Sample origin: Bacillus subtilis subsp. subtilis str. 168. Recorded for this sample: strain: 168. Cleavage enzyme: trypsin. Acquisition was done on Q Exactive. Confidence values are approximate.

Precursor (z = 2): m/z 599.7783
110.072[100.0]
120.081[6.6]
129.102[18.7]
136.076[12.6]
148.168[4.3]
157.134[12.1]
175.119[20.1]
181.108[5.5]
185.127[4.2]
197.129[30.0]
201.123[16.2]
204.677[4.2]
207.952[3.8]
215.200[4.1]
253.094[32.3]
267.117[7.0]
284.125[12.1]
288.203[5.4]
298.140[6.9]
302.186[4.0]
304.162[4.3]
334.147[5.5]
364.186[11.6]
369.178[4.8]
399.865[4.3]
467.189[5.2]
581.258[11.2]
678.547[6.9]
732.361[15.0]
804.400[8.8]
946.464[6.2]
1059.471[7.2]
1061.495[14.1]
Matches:
1. HDVDLPW(+31.99)ER, 0.85
Elemental formula: C52H75N15O18; Monoisotopic mass: 1197.5415 Da; Share of listed intensity explained: 49%; Bond coverage: 5 of 8; Protein: S-adenosylmethionine synthase (metK, P54419); Protein positions: 378-386; Taxon: Bacillus subtilis; Observed mass: 1197.542 Da; Residues whose order the peaks leave open: V3-D4, L5-W7
Annotation: {"y1": 175.119, "y2": 304.162, "y5": 732.361, "y7": 946.464, "y8": 1061.495, "b2": 253.094, "b4": 467.189, "b3-H2O": 334.147, "immonium H": 110.072}